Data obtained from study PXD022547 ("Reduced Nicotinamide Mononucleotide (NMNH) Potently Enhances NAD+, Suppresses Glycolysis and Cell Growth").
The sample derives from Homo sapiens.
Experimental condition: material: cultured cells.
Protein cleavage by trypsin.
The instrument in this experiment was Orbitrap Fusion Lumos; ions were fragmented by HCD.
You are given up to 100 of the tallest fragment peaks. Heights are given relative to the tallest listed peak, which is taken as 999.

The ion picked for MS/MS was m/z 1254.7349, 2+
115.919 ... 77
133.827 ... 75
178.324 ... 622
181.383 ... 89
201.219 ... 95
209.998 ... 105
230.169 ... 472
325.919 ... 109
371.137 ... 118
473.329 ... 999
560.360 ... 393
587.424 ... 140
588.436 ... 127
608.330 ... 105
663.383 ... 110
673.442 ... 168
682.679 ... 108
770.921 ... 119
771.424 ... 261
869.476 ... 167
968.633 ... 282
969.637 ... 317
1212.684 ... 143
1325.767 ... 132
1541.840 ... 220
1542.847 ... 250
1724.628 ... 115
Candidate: [+229.1629]-K[+229.1629]YEQGFITDPVVLSPK[+229.1629]
Certainty: probable
Chemical formula: C109[13C]12H193N22[15N]3O31; Mass error: -2.2 ppm; Share of listed intensity explained: 49%; Backbone bonds with an ion: 5 of 15; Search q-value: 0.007; Protein match: Inosine-5'-monophosphate dehydrogenase 2 (IMPDH2, P12268); Protein's organism: Homo sapiens; Precursor neutral mass: 2507.455 Da
What each peak is:
230.169: intact tag
473.329: y2
560.360: y3
587.424: b1
673.442: y4
770.921: b9++
968.633: y7
969.637: y7 isotope